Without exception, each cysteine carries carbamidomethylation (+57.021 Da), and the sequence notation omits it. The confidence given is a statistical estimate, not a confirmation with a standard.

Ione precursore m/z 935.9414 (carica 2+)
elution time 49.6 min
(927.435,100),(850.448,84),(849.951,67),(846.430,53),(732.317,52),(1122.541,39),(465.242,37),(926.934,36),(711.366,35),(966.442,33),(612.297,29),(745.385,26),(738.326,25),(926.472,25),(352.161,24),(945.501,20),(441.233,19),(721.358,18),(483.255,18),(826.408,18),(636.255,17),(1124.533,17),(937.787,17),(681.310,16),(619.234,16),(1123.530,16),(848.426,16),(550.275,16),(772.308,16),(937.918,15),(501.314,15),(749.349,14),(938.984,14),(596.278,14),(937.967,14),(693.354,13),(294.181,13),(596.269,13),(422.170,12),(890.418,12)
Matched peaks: 550.275 y4; 619.234 b5-NH3; 636.255 b5; 681.310 y5; 732.317 b6-NH3; 738.326 y6; 749.349 b6; 926.934 precursor-H2O++; 927.435 precursor-NH3++; 966.442 y8; 1122.541 y10
Possible sequences:
1. QYETNIGVDLGMFNNR [0.90]
Modified residues: none; Molecular formula: C80H123N23O27S; Cleavages seen: 6 of 15
Probable co-eluting peptide: GNPTIEVDVVTENGVLGR/2 at m/z 934.98, with 483.255 b5; 501.314 y5; 612.297 b6; 711.366 b7

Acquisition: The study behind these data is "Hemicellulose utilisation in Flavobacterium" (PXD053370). This sample is of Flavobacterium sp. F52 origin. Conditions of this sample: strain: DSM2064 (UW101); material: whole cells; medium: minimal A medium with glucose. The peptides result from digestion with trypsin. Data were collected on Orbitrap Fusion.